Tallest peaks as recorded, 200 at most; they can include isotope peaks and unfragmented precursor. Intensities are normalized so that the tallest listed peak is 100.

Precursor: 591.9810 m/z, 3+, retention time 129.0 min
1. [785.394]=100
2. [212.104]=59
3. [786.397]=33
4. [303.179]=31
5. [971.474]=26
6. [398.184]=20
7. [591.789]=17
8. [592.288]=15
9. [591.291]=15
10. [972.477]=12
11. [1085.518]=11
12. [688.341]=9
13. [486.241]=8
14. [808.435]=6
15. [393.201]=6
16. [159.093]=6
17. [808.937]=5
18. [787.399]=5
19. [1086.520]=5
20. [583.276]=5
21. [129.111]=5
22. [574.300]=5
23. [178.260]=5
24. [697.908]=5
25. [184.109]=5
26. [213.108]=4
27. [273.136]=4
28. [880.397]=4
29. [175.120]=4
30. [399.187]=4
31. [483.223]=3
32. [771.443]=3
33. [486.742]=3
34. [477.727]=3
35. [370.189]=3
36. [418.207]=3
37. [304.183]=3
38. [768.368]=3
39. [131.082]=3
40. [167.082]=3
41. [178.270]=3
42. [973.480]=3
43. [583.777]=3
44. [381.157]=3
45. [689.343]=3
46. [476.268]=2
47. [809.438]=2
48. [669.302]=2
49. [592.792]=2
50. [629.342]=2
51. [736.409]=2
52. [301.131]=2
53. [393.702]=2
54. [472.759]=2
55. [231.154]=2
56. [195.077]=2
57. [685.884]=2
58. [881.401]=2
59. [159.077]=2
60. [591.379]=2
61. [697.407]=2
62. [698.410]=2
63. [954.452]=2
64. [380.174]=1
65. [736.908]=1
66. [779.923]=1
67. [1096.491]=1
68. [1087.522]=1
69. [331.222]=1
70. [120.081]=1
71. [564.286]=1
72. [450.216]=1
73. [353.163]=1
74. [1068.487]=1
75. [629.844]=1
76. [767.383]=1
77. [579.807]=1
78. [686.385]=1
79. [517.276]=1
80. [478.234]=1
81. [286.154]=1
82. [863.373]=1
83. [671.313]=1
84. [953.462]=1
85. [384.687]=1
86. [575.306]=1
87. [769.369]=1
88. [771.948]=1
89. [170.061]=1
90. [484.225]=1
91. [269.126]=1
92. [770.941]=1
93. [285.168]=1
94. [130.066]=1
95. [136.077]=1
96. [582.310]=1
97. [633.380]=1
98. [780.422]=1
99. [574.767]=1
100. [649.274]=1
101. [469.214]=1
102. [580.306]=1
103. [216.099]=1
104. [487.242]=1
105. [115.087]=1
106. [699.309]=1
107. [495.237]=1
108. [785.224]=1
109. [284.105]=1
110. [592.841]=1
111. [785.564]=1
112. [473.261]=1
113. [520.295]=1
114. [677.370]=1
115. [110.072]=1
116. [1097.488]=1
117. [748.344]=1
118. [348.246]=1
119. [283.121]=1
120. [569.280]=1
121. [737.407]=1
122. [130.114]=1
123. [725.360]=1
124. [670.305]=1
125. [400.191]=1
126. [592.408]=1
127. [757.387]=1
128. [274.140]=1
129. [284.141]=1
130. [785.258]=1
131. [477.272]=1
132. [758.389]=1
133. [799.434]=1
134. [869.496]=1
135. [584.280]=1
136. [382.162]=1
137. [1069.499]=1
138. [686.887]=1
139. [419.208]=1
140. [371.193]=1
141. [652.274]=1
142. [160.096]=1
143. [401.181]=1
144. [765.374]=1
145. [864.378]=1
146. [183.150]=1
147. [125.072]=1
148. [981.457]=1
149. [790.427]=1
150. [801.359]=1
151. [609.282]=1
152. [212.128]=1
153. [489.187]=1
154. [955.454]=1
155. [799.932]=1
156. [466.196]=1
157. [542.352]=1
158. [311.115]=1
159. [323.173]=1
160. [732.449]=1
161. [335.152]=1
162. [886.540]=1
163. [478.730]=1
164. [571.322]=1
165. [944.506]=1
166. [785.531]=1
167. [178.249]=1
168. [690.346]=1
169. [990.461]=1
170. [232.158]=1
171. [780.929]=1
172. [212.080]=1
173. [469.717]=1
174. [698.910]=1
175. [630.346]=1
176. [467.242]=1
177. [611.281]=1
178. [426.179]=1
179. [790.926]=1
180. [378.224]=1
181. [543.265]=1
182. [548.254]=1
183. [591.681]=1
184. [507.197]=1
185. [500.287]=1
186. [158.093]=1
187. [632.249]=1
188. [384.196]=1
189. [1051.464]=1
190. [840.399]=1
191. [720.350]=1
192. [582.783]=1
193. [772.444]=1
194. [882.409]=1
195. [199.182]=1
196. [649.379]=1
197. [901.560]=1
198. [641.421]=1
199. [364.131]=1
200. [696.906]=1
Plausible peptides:
  SAGSTLVVDWALAGDRR	90%
Mods: none
Elemental formula: C76H124N24O25
Monoisotopic mass: 1772.9169 Da
Error: +2.4 ppm
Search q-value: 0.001
Protein: Malto-oligosyltrehalose trehalohydrolase (RHE_PF00263, Q2JZ33)
Protein positions: 526-542
Protein's organism: Rhizobium etli
Peak labels: 486.241 y4-NH3, 808.435 y15++, 159.093 Imm-W, 808.937 y15++ 13C, 175.120 y1, 131.082 a2, 809.438 y15++ 13C2, 629.342 y11++, 736.409 y13++, 472.759 y8++, 685.884 y12++, 159.077 b2, 736.908 y13++ 13C, 779.923 y14++, 331.222 y2, 629.844 y11++ 13C, 579.807 y10++, 686.385 y12++ 13C, 780.422 y14++ 13C, 580.306 y10++ 13C, 216.099 b3, 487.242 y4-NH3 13C, 473.261 y8++ 13C, 677.370 y12-NH3++, 737.407 y13++ 13C2, 799.434 y15-H2O++, 686.887 y12++ 13C2, 160.096 Imm-W 13C, 799.932 y15-H2O++ 13C, 944.506 y8, 780.929 y14++ 13C2, 630.346 y11++ 13C2, 158.093 y1-NH3

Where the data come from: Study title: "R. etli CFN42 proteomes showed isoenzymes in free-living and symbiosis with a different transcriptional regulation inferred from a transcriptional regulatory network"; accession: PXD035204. The sample is from Rhizobium etli CFN 42. Sample details: strain: CFN42; material: bacteroids from root nodules; setting: symbiosis with Phaseolus vulgaris; time: 18 days post-inoculation. Proteins were subjected to digestion with trypsin. Spectra were recorded on LTQ using HCD fragmentation.